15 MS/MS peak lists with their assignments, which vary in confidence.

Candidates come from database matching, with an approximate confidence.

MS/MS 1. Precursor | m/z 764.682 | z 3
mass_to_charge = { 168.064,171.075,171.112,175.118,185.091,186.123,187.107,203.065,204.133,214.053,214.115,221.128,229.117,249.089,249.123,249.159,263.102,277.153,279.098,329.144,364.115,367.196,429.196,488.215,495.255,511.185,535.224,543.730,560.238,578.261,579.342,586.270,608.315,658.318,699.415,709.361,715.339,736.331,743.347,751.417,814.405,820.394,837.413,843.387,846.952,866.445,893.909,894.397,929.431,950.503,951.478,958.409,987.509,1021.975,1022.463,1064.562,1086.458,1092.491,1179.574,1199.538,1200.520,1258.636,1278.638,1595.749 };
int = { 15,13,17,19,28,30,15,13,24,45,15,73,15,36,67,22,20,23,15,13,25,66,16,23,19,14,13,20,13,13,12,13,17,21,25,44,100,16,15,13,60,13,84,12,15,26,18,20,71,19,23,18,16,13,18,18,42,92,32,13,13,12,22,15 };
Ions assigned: y2 204.133, y3 367.196, y4 495.255, y5 658.318, y6 715.339, y7 814.405, y8 929.431, y9 1092.491, y13 1595.749, y17++ 1021.975, b2 249.089, b3 364.115, b4 511.185, b9 1086.458, b9++ 543.730, b10 1199.538, y2-H2O 186.123, y2-NH3 187.107, b2-CH4SO 185.091, b8-CH4SO 894.397, b9-CH4SO 1022.463, b9-NH3++ 535.224, internal IY-CO 249.159, internal DF 263.102, internal IY 277.153, internal YD 279.098
Candidate peptides:
- TM(ox)DFGKFDQIYDVGYQYGK at M+1 [0.99]
Modified residues: oxidation on M2
Chemical formula: C105H147N23O33S
Matched intensity: 49%

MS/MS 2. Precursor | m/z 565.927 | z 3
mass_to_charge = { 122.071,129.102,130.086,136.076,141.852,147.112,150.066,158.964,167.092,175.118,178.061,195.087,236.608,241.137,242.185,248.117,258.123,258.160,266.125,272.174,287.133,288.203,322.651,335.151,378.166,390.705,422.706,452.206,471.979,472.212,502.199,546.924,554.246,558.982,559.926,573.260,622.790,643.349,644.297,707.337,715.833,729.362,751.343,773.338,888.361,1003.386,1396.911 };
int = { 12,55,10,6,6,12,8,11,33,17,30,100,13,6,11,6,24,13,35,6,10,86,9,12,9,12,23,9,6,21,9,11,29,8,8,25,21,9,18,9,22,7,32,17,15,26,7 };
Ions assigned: y1 175.118, y2 335.151, y3 472.212, y3++ 236.608, y4 573.260, y4++ 287.133, y5 644.297, y5++ 322.651, y6 773.338, y7 888.361, y8 1003.386, y8++ 502.199, y10++ 622.790, y11++ 715.833, y12++ 751.343, y13+++ 546.924, b2 195.087, b3 266.125, b4 452.206, y6-H2O++ 378.166, b3-H2O 248.117, a2 167.092, p-H2O+++ 559.926, internal LK 242.185, internal AW 258.123
Candidate peptides:
- GHAWLKDDEATHC(cam)R [0.99]
Modified residues: carbamidomethylation on C13
Chemical formula: C71H106N24O23S
Matched intensity: 58%

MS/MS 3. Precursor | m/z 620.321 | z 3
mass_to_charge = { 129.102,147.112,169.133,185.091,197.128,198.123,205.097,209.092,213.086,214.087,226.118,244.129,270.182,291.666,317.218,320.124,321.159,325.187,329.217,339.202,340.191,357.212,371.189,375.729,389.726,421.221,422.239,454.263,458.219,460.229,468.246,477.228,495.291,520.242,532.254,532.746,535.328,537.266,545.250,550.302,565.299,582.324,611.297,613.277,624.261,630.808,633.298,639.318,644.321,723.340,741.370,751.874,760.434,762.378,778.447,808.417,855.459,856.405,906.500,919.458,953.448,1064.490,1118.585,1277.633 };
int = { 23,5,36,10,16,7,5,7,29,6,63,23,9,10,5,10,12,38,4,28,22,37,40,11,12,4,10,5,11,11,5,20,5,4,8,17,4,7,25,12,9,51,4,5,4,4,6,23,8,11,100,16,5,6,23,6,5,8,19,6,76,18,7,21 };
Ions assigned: -
Candidate peptides: no reliable match

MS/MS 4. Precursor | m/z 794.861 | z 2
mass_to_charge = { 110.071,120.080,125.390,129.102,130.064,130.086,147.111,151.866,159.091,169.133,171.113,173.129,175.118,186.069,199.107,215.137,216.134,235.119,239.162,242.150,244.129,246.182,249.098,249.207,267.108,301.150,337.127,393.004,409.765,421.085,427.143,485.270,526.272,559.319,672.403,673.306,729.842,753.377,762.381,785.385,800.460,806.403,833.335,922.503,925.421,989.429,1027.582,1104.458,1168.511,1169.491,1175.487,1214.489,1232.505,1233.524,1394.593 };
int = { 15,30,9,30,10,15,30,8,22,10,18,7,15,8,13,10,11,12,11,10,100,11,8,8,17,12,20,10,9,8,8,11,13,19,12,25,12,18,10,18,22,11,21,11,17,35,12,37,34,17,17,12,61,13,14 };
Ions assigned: y1 147.111, y4 526.272, y5 673.306, y6 833.335, y8 989.429, y9 1104.458, y10 1175.487, y11 1232.505, b3 244.129, b6 485.270, y1-H2O 129.102, y1-NH3 130.086, y8-CH4SO 925.421, y11-CH4SO 1168.511, y11-H2O 1214.489, a3 216.134, internal LG 171.113, internal LGA 242.150, immonium F 120.080, y11 iso1 1233.524
Candidate peptides:
- SGVLGADGVC(cam)M(ox)TFMK [0.90]
- SGVLGADGVC(cam)MTFM(ox)K [0.05]
The fragments leave the site open.
Modified residues: carbamidomethylation on C10 and oxidation on M11
Chemical formula: C66H109N17O22S3
Matched intensity: 55%

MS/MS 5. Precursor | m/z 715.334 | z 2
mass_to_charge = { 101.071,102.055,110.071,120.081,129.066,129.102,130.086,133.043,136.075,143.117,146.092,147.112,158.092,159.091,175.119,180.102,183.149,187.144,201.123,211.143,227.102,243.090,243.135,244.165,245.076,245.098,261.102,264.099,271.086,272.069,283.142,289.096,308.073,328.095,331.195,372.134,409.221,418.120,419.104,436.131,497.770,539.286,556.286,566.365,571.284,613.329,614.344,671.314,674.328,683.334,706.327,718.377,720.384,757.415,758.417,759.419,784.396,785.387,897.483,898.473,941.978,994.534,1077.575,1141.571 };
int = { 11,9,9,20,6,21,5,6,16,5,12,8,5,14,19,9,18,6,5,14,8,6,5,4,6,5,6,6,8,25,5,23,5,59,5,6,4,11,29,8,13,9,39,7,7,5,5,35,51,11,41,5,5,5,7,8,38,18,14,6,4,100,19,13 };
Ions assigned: y1 175.119, y3 409.221, y4 556.286, y5 671.314, y6 784.396, y7 897.483, y8 994.534, y8++ 497.770, y9 1141.571, y9++ 571.284, b2 289.096, b3 436.131, y1-NH3 158.092, y9-CH4SO 1077.575, y9-CH4SO++ 539.286, b2-H2O 271.086, b2-NH3 272.069, b3-CH4SO 372.134, b3-H2O 418.120, b3-NH3 419.104, a1 101.071, a2 261.102, p-CH4SO++ 683.334, p-H2O++ 706.327, internal PL-CO 183.149, internal PL 211.143, internal M(ox)P 245.098, internal C(cam)M(ox) 308.073, immonium F 120.081, immonium C(cam) 133.043, y6 iso1 785.387, y7 iso1 898.473
Candidate peptides:
- QC(cam)M(ox)PLLDFSFR [0.99]
Modified residues: carbamidomethylation on C2 and oxidation on M3
Chemical formula: C63H96N16O18S2
Matched intensity: 64%

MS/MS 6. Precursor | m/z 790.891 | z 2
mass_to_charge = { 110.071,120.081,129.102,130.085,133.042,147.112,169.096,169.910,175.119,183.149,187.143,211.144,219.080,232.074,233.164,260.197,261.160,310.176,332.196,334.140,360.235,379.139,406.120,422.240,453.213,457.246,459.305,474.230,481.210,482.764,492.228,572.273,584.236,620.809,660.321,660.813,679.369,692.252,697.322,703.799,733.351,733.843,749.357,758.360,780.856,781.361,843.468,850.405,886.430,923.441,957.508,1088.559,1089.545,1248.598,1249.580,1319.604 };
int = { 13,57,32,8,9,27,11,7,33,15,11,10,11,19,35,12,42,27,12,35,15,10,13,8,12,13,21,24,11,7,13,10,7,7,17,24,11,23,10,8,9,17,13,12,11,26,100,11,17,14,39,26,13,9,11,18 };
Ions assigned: y1 175.119, y3 360.235, y4 459.305, y8 843.468, y8++ 422.240, y9 957.508, y10 1088.559, y11 1248.598, y12 1319.604, y12++ 660.321, y13++ 733.843, b2 261.160, b3 332.196, b4 492.228, a2 233.164, internal PA 169.096, internal AC(cam) 232.074, internal FAC(cam) 379.139, internal C(cam)MN 406.120, immonium F 120.081, immonium C(cam) 133.042, y12++ iso1 660.813, y10 iso1 1089.545, y11 iso1 1249.580
Candidate peptides:
- LFAC(cam)MNPATDVGKR at M+1 [0.99]
Modified residues: carbamidomethylation on C4
Chemical formula: C67H110N20O20S2
Matched intensity: 55%

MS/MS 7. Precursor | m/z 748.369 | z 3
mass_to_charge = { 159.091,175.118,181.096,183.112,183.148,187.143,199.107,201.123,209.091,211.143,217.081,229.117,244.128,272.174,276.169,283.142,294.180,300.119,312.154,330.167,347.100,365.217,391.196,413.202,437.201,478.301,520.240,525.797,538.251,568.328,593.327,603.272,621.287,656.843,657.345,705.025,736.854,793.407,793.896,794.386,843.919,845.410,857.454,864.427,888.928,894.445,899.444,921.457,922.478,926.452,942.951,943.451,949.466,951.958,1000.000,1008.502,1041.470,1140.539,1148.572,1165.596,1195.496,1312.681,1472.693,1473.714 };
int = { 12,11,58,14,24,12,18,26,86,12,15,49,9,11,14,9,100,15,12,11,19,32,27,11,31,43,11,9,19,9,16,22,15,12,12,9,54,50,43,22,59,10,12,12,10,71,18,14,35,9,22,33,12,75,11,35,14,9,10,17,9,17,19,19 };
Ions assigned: y2 294.180, y3 365.217, y3++ 183.112, y4 478.301, y5 593.327, y8 922.478, y9++ 525.797, y10 1165.596, y11 1312.681, y11++ 656.843, y12 1472.693, y12++ 736.854, y13++ 793.407, y14++ 843.919, y15++ 894.445, y16++ 951.958, y17++ 1008.502, y18+++ 705.025, y2-H2O 276.169, y10-NH3 1148.572, y16-H2O++ 942.951, y16-NH3++ 943.451, y17-NH3++ 1000.000, b2-H2O 209.091, b4-H2O 437.201, b5-H2O 538.251, a2 199.107, internal PL-CO 183.148, internal SL 201.123, internal PL 211.143, internal DT 217.081, internal LD 229.117, internal DK 244.128, internal LDT-H2O 312.154, internal LDT 330.167, internal FDK 391.196, internal FDKE 520.240, y11++ iso1 657.345, y13++ iso1 793.896, y13++ iso2 794.386, y12 iso1 1473.714
Candidate peptides:
- EPLDTTLC(cam)FDKESLDLAFK at M+1 [0.99]
Modified residues: carbamidomethylation on C8
Chemical formula: C100H156N22O34S
Matched intensity: 78%

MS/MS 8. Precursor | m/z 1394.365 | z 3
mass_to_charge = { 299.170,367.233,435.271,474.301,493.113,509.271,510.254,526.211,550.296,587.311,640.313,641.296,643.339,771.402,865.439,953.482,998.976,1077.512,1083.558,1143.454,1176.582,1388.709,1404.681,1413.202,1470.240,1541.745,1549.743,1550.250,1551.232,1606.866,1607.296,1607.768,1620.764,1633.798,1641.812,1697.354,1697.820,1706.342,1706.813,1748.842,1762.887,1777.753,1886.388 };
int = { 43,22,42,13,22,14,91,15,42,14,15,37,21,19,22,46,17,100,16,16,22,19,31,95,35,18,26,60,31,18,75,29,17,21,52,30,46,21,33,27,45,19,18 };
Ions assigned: -
Candidate peptides: unidentified

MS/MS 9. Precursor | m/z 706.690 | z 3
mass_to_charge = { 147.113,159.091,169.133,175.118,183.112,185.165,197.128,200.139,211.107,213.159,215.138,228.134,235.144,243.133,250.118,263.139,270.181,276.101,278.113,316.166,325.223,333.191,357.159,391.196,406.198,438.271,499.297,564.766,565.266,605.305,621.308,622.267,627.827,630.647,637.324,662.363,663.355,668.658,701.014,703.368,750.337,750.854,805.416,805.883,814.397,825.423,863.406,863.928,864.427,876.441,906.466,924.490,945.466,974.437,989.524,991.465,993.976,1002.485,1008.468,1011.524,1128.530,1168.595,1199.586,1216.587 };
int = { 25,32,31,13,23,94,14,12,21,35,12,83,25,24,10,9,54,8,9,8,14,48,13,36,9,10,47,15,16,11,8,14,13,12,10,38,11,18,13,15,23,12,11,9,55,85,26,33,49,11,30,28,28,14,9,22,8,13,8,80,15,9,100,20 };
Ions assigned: y1 147.113, y2 333.191, y4 622.267, y6 863.406, y7 991.465, y8 1128.530, y8++ 564.766, y9++ 621.308, y12++ 814.397, y13++ 863.928, y14++ 945.466, y14+++ 630.647, y15++ 1002.485, y15+++ 668.658, b2 228.134, b3 391.196, b7 876.441, b8 989.524, b10++ 627.827, y2-NH3 316.166, y7-NH3 974.437, y12-NH3++ 805.883, y15-NH3++ 993.976, b2-NH3 211.107, a2 200.139, immonium W 159.091, y8++ iso1 565.266, y13++ iso1 864.427
Candidate peptides:
- LNYVKEELHQLQC(cam)EWK at M+1 [0.99]
Modified residues: carbamidomethylation on C13
Chemical formula: C95H145N25O28S
Matched intensity: 40%

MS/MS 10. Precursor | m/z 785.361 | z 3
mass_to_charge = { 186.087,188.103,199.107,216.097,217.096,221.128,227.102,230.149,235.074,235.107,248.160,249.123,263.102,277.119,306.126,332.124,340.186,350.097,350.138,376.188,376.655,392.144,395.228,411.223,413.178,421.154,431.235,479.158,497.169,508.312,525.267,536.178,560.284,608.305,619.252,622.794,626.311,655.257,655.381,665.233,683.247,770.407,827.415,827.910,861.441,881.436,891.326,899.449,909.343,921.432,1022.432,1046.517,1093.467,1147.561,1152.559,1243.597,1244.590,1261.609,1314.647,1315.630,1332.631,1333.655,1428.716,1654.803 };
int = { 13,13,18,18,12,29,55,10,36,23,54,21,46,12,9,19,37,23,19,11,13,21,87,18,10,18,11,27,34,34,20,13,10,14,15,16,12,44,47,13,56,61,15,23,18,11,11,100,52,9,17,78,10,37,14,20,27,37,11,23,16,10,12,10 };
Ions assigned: y2 248.160, y3 395.228, y4 508.312, y5 655.381, y6 770.407, y7 899.449, y8 1046.517, y9 1147.561, y10 1261.609, b2 263.102, b3 350.138, b4 497.169, b5 683.247, b7 909.343, b8 1022.432, b9 1093.467, y2-H2O 230.149, y7-H2O 881.436, y10-H2O 1243.597, y10-NH3 1244.590, y10-NH3++ 622.794, y14-NH3 1654.803, y14-H2O++ 827.415, b3-H2O 332.124, b4-H2O 479.158, b5-CH4SO 619.252, b5-H2O 665.233, b7-H2O 891.326, a2 235.107, a5 655.257, internal AN 186.087, internal NT-CO 188.103, internal PE-CO 199.107, internal NT 216.097, internal TF-CO 221.128, internal PE 227.102, internal SM(ox) 235.074, internal TF 249.123, internal FE 277.119, internal PEL 340.186, internal DSM(ox) 350.097, internal DFL 376.188, internal FED 392.144, internal PELA 411.223, internal WPE 413.178, internal SM(ox)W 421.154, internal PELAN 525.267, internal DSM(ox)W 536.178, internal PELANT 626.311, y14-H2O++ iso1 827.910
Candidate peptides:
- FDSM(ox)WPELANTFEDFLFTK [0.99]
Modified residues: oxidation on M4
Chemical formula: C111H152N22O33S
Matched intensity: 89%

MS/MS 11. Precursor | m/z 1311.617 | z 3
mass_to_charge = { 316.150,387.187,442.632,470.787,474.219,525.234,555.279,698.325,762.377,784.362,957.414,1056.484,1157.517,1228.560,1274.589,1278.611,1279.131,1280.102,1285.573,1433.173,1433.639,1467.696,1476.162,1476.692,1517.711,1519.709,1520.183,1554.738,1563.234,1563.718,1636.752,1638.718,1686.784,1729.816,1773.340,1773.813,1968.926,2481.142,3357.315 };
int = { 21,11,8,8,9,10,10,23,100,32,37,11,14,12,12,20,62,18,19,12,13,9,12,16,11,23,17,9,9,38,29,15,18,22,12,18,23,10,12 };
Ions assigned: -
Candidate peptides: not identified

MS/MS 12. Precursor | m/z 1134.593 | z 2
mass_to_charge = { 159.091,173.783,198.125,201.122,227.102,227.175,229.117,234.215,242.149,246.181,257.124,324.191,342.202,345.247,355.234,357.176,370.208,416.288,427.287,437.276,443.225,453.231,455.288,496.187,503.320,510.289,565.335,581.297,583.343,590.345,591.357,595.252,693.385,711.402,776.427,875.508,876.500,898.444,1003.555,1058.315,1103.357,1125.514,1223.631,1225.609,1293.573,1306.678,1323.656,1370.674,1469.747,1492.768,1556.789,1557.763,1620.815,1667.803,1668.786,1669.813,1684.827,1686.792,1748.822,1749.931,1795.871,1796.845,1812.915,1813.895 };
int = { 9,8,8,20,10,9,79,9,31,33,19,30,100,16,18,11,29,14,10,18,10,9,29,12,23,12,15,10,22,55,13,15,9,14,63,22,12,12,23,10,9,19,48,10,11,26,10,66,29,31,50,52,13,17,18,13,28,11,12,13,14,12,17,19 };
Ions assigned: y2 246.181, y3 345.247, y4 416.288, y5 503.320, y6 590.345, y7 776.427, y8 875.508, y9 1003.555, y11 1223.631, y12 1370.674, y13 1469.747, y14 1556.789, y15 1684.827, y16 1812.915, b2 229.117, b3 342.202, b4 455.288, b5 583.343, b6 711.402, y12-CH4SO 1306.678, y14-CH4SO 1492.768, y15-CH4SO 1620.815, y15-NH3 1667.803, y16-NH3 1795.871, y16-NH3++ 898.444, b3-H2O 324.191, b4-H2O 437.276, b5-H2O 565.335, b6-H2O 693.385, a2 201.122, a4 427.287, internal LL 227.175, internal LQ 242.149, internal QQ 257.124, internal LLQ 355.234, internal LQQ 370.208, internal QQSV 443.225, internal M(ox)GYQ 496.187, immonium W 159.091, y6 iso1 591.357, y8 iso1 876.500, y15-NH3 iso1 1668.786, y15-NH3 iso2 1669.813, y16-NH3 iso1 1796.845, y16 iso1 1813.895
Candidate peptides:
- EVLLQQSVM(ox)GYQVWSSAVVK at M+1 [0.99]
Modified residues: oxidation on M9
Chemical formula: C102H163N25O31S
Matched intensity: 82%

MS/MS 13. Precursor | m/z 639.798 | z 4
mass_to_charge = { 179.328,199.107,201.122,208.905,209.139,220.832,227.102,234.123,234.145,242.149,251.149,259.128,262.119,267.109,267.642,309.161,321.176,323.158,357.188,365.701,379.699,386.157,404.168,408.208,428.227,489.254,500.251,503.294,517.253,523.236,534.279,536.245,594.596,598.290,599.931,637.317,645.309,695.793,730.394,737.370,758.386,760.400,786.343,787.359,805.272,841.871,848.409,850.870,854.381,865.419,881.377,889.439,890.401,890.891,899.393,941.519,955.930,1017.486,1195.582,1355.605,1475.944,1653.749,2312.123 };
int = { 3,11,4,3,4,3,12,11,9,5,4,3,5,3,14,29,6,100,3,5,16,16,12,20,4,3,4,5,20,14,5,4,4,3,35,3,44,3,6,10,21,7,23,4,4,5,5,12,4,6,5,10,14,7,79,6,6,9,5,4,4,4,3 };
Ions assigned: y2 234.145, y3 321.176, y4 408.208, y5 523.236, y5++ 262.119, y7 737.370, y8 865.419, y11 1195.582, y11++ 598.290, y12 1355.605, y14++ 786.343, y15++ 850.870, y16++ 899.393, y16+++ 599.931, y17++ 955.930, b2 267.109, b3 404.168, b4 517.253, b4++ 259.128, b5 645.309, b5++ 323.158, b6 758.386, b6++ 379.699, b7++ 428.227, y8-NH3 848.409, y15-H2O++ 841.871, y16-H2O++ 890.401, y16-NH3++ 890.891, b3-H2O 386.157, a4 489.254, a6 730.394, internal PE-CO 199.107, internal PE 227.102, internal LQ 242.149, internal HL 251.149
Candidate peptides:
- HEHLQLPESEC(cam)SDKQTIDSSSK at M+1 [0.99]
Modified residues: carbamidomethylation on C11
Chemical formula: C104H167N31O42S
Matched intensity: 77%

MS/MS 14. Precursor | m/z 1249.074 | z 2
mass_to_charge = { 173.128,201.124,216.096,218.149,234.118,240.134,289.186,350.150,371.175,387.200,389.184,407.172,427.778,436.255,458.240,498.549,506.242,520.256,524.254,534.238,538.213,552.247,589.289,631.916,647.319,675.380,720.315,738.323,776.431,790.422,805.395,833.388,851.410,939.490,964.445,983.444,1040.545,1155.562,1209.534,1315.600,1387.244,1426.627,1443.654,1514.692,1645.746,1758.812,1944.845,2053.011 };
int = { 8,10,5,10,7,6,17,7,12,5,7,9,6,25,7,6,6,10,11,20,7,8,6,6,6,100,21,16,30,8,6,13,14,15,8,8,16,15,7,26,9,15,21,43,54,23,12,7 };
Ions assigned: y2 218.149, y3 289.186, y4 436.255, y7 675.380, y8 776.431, y9 939.490, y10 1040.545, y11 1155.562, y12 1315.600, y13 1443.654, y14 1514.692, y15 1645.746, y16 1758.812, b2 201.124, b4 389.184, b5 552.247, b6 738.323, b7 851.410, y13-NH3 1426.627, b4-H2O 371.175, b5-H2O 534.238, b6-H2O 720.315, b8-H2O 964.445, a2 173.128, a5 524.254, internal PAA 240.134, internal YW 350.150, internal PAAF 387.200, internal GYW 407.172, internal PAAFA 458.240, internal GYWL 520.256, internal MGYW 538.213
Candidate peptides:
- SLMGYWLMAQC(cam)DTYTPAAFAAK at M+1 [0.99]
Modified residues: carbamidomethylation on C11
Chemical formula: C113H166N26O32S3
Matched intensity: 83%

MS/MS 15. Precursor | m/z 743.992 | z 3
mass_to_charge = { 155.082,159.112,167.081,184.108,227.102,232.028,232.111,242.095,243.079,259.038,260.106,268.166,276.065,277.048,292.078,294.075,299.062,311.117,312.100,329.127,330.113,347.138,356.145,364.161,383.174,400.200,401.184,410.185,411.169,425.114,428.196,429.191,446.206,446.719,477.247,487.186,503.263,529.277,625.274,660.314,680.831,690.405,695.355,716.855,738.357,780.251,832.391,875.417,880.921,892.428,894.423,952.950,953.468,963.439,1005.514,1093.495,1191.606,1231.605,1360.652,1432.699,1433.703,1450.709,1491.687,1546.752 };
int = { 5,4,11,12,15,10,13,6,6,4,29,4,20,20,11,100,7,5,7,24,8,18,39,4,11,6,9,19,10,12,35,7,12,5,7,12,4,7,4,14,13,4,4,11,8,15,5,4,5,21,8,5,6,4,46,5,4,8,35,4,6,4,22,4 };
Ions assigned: -
Candidate peptides: none found

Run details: In terms of species, the sample is from Homo sapiens. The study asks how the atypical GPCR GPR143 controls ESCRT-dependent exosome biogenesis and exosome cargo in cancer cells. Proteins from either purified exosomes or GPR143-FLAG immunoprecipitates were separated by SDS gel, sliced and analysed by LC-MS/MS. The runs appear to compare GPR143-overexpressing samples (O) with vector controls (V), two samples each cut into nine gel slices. Recorded on Q Exactive.